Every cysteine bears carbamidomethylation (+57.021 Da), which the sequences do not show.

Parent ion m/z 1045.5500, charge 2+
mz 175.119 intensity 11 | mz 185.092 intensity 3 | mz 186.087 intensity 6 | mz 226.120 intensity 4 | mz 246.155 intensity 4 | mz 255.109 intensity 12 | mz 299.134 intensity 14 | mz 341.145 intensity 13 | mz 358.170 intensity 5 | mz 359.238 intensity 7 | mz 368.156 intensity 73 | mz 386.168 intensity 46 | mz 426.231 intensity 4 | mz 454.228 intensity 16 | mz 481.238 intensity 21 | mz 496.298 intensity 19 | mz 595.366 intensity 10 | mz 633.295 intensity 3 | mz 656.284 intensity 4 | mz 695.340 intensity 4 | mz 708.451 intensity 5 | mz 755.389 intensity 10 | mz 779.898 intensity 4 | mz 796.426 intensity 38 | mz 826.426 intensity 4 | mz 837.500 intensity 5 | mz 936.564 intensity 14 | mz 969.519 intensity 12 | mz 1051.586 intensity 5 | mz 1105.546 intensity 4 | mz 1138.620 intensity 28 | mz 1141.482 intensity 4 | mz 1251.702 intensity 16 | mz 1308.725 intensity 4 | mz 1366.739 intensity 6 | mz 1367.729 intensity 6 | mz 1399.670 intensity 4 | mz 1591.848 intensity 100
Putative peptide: [+42.0106]-AANSLPQDISDVELVHLAR (99%)
PTMs: acetylation on the N-terminus; Calculated mass: 2089.0804 Da; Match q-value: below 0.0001; Source protein: Cytidine deaminase (cdd-2, Q20628); Residues: 2-20; Species: Caenorhabditis elegans; Precursor neutral mass: 2089.085 Da; Order not shown by the fragments: A1-A2, P6-Q7
Peak identities:
175.119	y1
185.092	b2
186.087	int AN
226.120	int PQ
246.155	y2
299.134	b3
341.145	int PQD
358.170	a4
359.238	y3
368.156	b4-H2O
386.168	b4
426.231	int SLPQ
454.228	int LPQD
481.238	b5-H2O
496.298	y4
595.366	y5
656.284	int PQDISD
708.451	y6
796.426	y14(2+)
837.500	y7
936.564	y8
1051.586	y9
1138.620	y10
1251.702	y11
1366.739	y12
1591.848	y14

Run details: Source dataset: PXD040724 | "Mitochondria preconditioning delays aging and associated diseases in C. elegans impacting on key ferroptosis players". Sample source (organism): Caenorhabditis elegans. About 4000 worms per sample lysed with a TissueLyser II, in-solution tryptic digestion, micro-SPE clean-up, LC-MS/MS on a Q Exactive. Cleaved with trypsin. Acquisition was done on Q Exactive.